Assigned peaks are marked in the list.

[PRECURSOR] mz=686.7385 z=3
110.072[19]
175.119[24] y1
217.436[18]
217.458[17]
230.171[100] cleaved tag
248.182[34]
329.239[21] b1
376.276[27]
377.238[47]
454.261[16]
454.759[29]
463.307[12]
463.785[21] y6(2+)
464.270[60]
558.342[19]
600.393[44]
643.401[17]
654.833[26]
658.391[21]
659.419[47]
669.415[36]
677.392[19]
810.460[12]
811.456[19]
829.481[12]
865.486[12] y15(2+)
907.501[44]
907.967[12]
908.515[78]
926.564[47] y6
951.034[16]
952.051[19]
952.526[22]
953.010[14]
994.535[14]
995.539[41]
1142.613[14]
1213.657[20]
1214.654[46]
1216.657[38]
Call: [+229.1629]-VGSLSSSVSVPAK[+229.1629]PER (uncertain)

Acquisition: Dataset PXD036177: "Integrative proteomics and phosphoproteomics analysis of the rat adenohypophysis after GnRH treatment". The sample was obtained from Rattus norvegicus. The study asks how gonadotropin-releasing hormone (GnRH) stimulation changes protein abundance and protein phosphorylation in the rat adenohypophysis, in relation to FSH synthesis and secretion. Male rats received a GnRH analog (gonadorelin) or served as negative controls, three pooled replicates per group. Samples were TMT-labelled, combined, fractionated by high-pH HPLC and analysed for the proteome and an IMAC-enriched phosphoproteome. Conditions of this sample: material: adenohypophysis; multiplexed conditions: negative control and GnRH (gonadorelin) treated. Enzyme: trypsin. The mass spectrometer used was Q Exactive HF, with HCD as the fragmentation method.